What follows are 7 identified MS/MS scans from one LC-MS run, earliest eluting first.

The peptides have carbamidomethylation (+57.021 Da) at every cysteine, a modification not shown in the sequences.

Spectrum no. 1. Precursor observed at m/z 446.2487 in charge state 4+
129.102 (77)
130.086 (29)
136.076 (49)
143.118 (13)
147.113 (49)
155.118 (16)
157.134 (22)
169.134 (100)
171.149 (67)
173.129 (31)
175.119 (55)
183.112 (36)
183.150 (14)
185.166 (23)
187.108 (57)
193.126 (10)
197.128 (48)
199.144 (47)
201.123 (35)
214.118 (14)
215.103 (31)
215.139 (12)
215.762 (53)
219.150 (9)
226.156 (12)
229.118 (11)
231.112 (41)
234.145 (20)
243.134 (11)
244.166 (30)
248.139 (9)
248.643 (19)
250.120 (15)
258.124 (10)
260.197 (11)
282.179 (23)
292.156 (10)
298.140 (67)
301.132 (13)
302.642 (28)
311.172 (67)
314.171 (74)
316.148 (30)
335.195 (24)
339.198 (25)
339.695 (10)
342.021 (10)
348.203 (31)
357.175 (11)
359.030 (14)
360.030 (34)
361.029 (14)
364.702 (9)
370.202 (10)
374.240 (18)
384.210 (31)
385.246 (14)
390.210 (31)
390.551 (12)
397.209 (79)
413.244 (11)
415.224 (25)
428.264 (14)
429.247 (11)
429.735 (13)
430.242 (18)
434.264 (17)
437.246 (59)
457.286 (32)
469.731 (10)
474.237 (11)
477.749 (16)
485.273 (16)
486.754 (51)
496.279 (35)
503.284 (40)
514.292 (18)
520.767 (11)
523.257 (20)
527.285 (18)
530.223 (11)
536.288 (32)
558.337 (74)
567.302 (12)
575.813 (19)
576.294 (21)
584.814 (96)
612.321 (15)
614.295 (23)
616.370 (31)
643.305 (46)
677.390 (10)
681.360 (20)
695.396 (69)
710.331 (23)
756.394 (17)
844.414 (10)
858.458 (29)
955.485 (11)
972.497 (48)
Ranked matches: {"VVDVTVPVNYHTGRPK with an M+1 precursor": "secure"}
Assigned peaks: {"129.102": "y1-H2O", "130.086": "y1-NH3", "136.076": "imm. Y", "147.113": "y1", "171.149": "a2", "199.144": "b2", "226.156": "y2-H2O", "244.166": "y2", "298.140": "int. DVT-H2O", "311.172": "int. PVN", "314.171": "b3", "316.148": "int. DVT", "339.198": "y6-H2O++", "348.203": "y6++", "385.246": "a4", "390.210": "y10+++", "413.244": "b4", "429.735": "y7++", "457.286": "y4", "474.237": "int. PVNY", "477.749": "y8-H2O++", "486.754": "y8++", "496.279": "b5-H2O", "514.292": "b5", "527.285": "y9-H2O++", "536.288": "y9++", "558.337": "y5", "575.813": "y10-H2O++", "576.294": "y10-NH3++", "584.814": "y10++", "612.321": "b11++", "677.390": "y6-H2O", "695.396": "y6", "858.458": "y7", "955.485": "y8-NH3", "972.497": "y8"}

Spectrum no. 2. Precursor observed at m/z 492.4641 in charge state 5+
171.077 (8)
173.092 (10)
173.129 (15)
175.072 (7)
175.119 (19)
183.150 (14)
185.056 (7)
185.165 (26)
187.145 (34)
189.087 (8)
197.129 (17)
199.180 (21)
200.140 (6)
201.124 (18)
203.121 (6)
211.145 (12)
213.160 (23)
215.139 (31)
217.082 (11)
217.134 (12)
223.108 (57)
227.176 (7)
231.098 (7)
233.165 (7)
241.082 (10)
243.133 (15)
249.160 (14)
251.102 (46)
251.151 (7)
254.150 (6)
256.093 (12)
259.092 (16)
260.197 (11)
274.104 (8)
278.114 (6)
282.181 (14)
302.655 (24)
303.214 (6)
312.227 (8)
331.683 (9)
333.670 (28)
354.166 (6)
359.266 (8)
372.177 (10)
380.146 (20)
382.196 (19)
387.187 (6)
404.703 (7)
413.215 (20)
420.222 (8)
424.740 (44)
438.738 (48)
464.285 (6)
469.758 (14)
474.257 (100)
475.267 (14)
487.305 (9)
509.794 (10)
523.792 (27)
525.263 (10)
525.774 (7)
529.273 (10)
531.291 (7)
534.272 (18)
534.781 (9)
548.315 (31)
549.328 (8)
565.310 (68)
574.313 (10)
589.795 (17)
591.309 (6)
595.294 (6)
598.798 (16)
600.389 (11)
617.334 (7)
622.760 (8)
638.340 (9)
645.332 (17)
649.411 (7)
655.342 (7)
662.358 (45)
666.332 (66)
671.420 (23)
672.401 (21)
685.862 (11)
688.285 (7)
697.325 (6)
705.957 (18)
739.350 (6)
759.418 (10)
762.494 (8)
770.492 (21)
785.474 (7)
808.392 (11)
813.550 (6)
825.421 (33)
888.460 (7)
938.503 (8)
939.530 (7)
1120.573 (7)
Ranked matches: {"GRDTVHPLAVTLEELYNGSTRK with an M+2 precursor": "secure"}
Assigned peaks: {"171.077": "int. ST-H2O", "173.129": "int. TV-CO", "183.150": "int. PL-CO", "187.145": "int. TL-CO", "189.087": "int. ST", "197.129": "int. TL-H2O", "201.124": "int. TV", "211.145": "int. PL", "215.139": "int. TL", "217.082": "int. DT", "231.098": "int. EE-CO", "241.082": "int. EE-H2O", "243.133": "int. LE", "259.092": "int. EE", "278.114": "int. YN", "282.181": "int. PLA", "303.214": "y2", "331.683": "y6++", "333.670": "b6++", "354.166": "int. LEE-H2O", "372.177": "int. LEE", "382.196": "b7++", "404.703": "y7-NH3++", "413.215": "y7++", "438.738": "b8++", "469.758": "y8++", "474.257": "b9++", "523.792": "b10++", "529.273": "b5", "531.291": "y5-NH3", "534.272": "y9++", "548.315": "y5", "565.310": "y15+++", "574.313": "b11++", "589.795": "y10-H2O++", "598.798": "y10++", "638.340": "a6", "645.332": "y6-NH3", "655.342": "y11++", "662.358": "y6", "666.332": "b6", "808.392": "y7-NH3", "825.421": "y7", "938.503": "y8"}

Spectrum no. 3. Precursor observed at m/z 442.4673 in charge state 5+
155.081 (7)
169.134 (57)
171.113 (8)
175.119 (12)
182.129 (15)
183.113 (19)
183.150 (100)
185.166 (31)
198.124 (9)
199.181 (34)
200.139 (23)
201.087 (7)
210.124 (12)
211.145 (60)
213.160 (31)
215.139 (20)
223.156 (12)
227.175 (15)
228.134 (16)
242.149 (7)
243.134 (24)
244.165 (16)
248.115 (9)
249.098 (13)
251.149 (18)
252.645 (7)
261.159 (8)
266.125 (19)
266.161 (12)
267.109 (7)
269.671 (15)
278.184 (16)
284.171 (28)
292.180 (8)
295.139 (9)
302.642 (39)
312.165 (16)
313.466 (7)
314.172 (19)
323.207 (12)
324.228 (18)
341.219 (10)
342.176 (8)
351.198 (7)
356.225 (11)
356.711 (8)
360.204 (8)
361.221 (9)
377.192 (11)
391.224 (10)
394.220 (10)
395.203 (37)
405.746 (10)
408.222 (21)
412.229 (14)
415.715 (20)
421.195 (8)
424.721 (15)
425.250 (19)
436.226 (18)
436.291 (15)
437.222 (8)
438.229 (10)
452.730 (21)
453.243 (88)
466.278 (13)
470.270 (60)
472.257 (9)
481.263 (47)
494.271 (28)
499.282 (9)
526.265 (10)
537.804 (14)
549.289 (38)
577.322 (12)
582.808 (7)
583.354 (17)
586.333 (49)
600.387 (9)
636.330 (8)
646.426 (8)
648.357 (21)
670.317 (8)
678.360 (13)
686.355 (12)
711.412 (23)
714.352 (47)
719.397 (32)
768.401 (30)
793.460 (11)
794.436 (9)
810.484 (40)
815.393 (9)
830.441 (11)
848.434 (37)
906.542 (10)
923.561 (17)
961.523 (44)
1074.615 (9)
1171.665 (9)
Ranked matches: {"KINNIQVIIPILEAVHQHK with an M+1 precursor": "secure"}
Assigned peaks: {"266.161": "y2-H2O", "284.171": "y2", "292.180": "b5++", "314.172": "int. LEA", "324.228": "int. IIP", "341.219": "int. IQV", "342.176": "int. INN", "356.225": "b3", "360.204": "y6++", "391.224": "y10+++", "394.220": "y3-H2O", "395.203": "y3-NH3", "405.746": "b7++", "412.229": "y3", "415.715": "y7-H2O++", "424.721": "y7++", "436.226": "int. AVHQ", "453.243": "b4-NH3", "470.270": "b4", "472.257": "y8-H2O++", "481.263": "y8++", "537.804": "y9++", "549.289": "y4", "577.322": "y10-H2O++", "583.354": "b5", "586.333": "y10++", "648.357": "y5", "711.412": "b6", "719.397": "y6", "793.460": "b7-NH3", "810.484": "b7", "848.434": "y7", "906.542": "b8-NH3", "923.561": "b8", "961.523": "y8", "1074.615": "y9", "1171.665": "y10"}

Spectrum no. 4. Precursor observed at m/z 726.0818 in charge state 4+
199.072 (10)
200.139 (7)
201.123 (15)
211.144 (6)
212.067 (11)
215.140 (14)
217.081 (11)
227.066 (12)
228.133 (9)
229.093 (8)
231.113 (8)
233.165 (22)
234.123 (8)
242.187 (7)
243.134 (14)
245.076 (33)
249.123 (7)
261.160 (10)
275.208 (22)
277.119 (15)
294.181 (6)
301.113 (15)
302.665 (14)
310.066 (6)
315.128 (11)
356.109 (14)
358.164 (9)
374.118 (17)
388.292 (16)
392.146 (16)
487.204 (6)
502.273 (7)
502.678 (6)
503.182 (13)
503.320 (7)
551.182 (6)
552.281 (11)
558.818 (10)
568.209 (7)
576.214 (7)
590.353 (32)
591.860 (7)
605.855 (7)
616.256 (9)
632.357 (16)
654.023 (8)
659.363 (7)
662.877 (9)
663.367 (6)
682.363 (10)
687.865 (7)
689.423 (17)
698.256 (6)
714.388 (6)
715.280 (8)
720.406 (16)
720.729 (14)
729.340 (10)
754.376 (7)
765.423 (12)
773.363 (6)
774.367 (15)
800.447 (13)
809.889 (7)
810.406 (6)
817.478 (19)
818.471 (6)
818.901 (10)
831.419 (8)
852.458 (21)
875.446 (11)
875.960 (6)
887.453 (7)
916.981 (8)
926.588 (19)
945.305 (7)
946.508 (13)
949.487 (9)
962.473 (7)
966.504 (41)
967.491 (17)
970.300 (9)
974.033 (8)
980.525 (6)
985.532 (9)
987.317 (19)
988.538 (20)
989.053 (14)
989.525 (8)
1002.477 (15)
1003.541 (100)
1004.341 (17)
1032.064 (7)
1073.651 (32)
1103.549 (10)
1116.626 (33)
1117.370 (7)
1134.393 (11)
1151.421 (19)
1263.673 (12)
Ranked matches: {"NNDSHFCEFLEDEFLGEQVSDIKK with an M+1 precursor": "secure"}
Assigned peaks: {"212.067": "b2-NH3", "229.093": "b2", "275.208": "y2", "315.128": "int. GEQ", "356.109": "int. EDE-H2O", "374.118": "int. EDE", "388.292": "y3", "392.146": "int. DEF", "487.204": "int. LEDE", "502.273": "y9++", "502.678": "b8++", "503.182": "b8++ M+1", "503.320": "y4", "551.182": "b5-NH3", "558.818": "y10++", "568.209": "b5", "576.214": "b9++", "590.353": "y5", "632.357": "y11++", "687.865": "y12-H2O++", "689.423": "y6", "698.256": "b6-NH3", "715.280": "b6", "729.340": "y18+++", "754.376": "y13++", "800.447": "y7-NH3", "809.889": "y14-H2O++", "810.406": "y14-NH3++", "817.478": "y7", "818.901": "y14++", "875.446": "y15++", "946.508": "y8", "985.532": "y9-H2O", "987.317": "b8-NH3", "1003.541": "y9", "1004.341": "b8", "1116.626": "y10", "1134.393": "b9-NH3", "1151.421": "b9"}

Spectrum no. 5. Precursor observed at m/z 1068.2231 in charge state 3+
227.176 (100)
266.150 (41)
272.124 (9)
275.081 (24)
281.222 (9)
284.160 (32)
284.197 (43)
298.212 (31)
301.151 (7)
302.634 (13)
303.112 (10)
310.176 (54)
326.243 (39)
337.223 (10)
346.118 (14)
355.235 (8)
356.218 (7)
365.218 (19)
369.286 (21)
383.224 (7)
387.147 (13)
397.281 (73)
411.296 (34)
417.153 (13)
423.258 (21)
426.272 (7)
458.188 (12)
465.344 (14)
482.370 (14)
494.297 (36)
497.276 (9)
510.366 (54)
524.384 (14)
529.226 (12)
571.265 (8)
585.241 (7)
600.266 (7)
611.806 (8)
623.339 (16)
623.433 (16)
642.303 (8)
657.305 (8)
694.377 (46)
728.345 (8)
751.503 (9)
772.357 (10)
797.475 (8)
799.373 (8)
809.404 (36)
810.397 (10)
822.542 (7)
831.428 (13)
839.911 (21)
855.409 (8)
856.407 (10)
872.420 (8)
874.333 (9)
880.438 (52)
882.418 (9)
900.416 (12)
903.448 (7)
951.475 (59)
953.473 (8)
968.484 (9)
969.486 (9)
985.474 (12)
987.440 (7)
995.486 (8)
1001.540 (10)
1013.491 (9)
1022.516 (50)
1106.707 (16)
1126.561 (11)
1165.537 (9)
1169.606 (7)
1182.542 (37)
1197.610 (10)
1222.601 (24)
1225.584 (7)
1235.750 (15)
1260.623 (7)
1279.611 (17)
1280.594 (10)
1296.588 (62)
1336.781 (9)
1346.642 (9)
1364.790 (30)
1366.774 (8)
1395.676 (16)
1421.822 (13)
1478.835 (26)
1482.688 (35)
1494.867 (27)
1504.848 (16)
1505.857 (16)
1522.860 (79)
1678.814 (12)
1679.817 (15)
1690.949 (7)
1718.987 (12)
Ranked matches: {"ILVALLQAQREEGTPVSVNCAAADAEALYK with an M+2 precursor": "secure"}
Assigned peaks: {"227.176": "b2", "266.150": "int. PVS-H2O", "272.124": "int. AEA", "275.081": "int. NC", "284.160": "int. PVS", "284.197": "int. LVA", "298.212": "int. ALL", "301.151": "int. SVN", "303.112": "int. CAA", "310.176": "y2", "326.243": "b3", "346.118": "int. NCA", "355.235": "int. LLQ", "369.286": "a4", "397.281": "b4", "417.153": "int. NCAA", "423.258": "y3", "426.272": "int. ALLQ", "482.370": "a5", "494.297": "y4", "497.276": "int. PVSVN", "510.366": "b5", "623.339": "y5", "657.305": "int. PVSVNC", "694.377": "y6", "751.503": "b7", "809.404": "y7", "822.542": "b8", "839.911": "y16++", "880.438": "y8", "951.475": "y9", "1022.516": "y10", "1106.707": "b10", "1182.542": "y11", "1225.584": "y23++", "1235.750": "b11", "1296.588": "y12", "1364.790": "b12", "1421.822": "b13", "1482.688": "y14", "1494.867": "a14", "1504.848": "b14-H2O", "1505.857": "b14-H2O M+1", "1522.860": "b14", "1678.814": "y16", "1679.817": "y16 M+1", "1718.987": "b16"}

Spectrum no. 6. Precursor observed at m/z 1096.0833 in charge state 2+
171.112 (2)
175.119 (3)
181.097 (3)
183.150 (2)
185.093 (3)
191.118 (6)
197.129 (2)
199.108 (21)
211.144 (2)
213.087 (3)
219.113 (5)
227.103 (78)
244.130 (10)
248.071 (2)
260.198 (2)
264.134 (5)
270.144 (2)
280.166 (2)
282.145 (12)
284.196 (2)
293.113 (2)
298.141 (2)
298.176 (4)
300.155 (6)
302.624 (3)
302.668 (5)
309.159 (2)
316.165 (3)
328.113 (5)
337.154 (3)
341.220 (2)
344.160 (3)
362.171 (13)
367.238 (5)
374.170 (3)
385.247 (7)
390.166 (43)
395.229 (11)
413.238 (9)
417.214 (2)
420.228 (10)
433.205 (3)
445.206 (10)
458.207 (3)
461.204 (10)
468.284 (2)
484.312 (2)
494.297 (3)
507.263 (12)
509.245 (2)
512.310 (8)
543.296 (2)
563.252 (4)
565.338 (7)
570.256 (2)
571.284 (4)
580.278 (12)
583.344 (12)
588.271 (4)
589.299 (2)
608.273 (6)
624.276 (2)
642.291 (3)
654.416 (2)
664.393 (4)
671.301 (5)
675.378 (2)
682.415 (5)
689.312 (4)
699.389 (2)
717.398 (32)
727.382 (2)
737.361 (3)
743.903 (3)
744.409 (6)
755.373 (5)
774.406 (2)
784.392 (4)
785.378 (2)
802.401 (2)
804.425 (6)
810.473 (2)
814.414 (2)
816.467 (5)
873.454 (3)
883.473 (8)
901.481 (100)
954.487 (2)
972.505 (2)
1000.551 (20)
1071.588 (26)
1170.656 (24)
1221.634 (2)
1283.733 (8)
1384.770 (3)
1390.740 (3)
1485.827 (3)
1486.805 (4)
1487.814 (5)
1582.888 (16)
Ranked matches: {"AFPEYPTTIVAVPSPLSCLK with an M+1 precursor": "secure"}
Assigned peaks: {"171.112": "int. VA", "181.097": "int. PT-H2O", "183.150": "int. PL-CO", "185.093": "int. PS", "191.118": "a2", "197.129": "int. VP", "199.108": "int. PT", "211.144": "int. PL", "219.113": "b2", "227.103": "int. PE", "248.071": "int. SC", "260.198": "y2", "264.134": "int. PSP-H2O", "280.166": "int. SPL-H2O", "282.145": "int. PSP", "284.196": "int. IVA", "293.113": "int. EY", "298.176": "int. SPL", "300.155": "int. PTT", "316.165": "b3", "344.160": "int. YPT-H2O", "362.171": "int. YPT", "374.170": "int. FPE", "385.247": "int. TIVA", "390.166": "int. PEY", "395.229": "int. PSPL", "413.238": "int. PTTI", "417.214": "a4", "420.228": "y3", "445.206": "b4", "458.207": "int. PLSC", "507.263": "y4", "512.310": "int. PTTIV", "580.278": "a5", "583.344": "int. PTTIVA", "588.271": "int. PEYPT", "608.273": "b5", "642.291": "int. PSPLSC", "689.312": "int. PEYPTT", "699.389": "y6-H2O", "717.398": "y6", "804.425": "y7", "883.473": "y8-H2O", "901.481": "y8", "1000.551": "y9", "1071.588": "y10", "1170.656": "y11", "1283.733": "y12", "1485.827": "y14", "1582.888": "y15"}

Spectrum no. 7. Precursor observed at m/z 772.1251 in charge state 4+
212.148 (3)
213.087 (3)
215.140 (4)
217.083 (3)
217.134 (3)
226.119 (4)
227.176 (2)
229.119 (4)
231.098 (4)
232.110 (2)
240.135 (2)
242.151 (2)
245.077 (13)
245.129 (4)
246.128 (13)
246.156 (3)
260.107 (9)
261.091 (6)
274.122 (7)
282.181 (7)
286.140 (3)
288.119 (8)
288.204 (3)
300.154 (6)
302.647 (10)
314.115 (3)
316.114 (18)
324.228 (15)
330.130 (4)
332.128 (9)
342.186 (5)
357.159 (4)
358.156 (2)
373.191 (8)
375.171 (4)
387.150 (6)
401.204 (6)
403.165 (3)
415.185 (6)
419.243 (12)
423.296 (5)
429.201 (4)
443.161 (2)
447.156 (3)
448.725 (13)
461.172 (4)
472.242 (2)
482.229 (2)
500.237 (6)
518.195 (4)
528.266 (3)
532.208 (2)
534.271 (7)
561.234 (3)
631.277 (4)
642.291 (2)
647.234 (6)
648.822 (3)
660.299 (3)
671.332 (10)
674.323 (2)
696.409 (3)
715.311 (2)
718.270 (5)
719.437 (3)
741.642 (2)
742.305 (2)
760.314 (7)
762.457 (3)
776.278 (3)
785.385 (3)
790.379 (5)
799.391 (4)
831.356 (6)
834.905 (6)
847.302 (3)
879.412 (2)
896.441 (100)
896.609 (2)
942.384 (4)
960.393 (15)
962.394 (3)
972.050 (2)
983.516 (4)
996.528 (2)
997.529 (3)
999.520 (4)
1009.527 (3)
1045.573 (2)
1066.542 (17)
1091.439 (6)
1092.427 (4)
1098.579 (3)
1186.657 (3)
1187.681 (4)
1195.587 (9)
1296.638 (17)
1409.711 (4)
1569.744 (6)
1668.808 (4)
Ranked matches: {"AIDEAMEAEMPLIVCITEGIPQHDMIR with an M+3 precursor": "secure"}
Assigned peaks: {"213.087": "int. TE-H2O", "215.140": "int. IT", "217.083": "int. DE-CO", "226.119": "int. PQ", "227.176": "int. LI", "229.119": "int. ID", "231.098": "int. TE", "232.110": "int. VC-CO", "245.077": "int. DE", "246.128": "int. CI-CO", "260.107": "int. VC", "261.091": "int. ME", "274.122": "int. CI", "288.119": "int. TEG", "288.204": "y2", "300.154": "b3", "314.115": "int. EAM-H2O", "316.114": "int. DEA", "324.228": "int. PLI", "330.130": "int. EAE", "332.128": "int. EAM", "342.186": "int. MPL", "357.159": "int. CIT-H2O", "373.191": "int. IVC", "375.171": "int. CIT", "401.204": "a4", "403.165": "int. AMEA", "419.243": "y3", "423.296": "int. PLIV", "429.201": "b4", "447.156": "int. DEAM", "448.725": "y7++", "461.172": "int. EAME", "472.242": "a5", "482.229": "b5-H2O", "500.237": "b5", "534.271": "y4", "631.277": "b6", "648.822": "y11++", "671.332": "y5", "696.409": "int. PLIVCI", "742.305": "b7-H2O", "760.314": "b7", "785.385": "y13++", "799.391": "y6", "831.356": "b8", "834.905": "y14++", "879.412": "y7-NH3", "896.441": "y7", "942.384": "b9-H2O", "960.393": "b9", "996.528": "y17++", "1009.527": "y8", "1066.542": "y9", "1091.439": "b10", "1195.587": "y10", "1296.638": "y11", "1409.711": "y12", "1569.744": "y13", "1668.808": "y14"}

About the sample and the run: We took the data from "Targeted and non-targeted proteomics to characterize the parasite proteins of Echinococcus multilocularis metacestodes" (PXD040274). Source species: Echinococcus multilocularis. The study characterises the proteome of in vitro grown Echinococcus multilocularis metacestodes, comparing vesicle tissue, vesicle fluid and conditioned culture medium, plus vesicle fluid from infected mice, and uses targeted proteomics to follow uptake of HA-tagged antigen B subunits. The proteins underwent trypsin digestion. The data were collected using HCD fragmentation.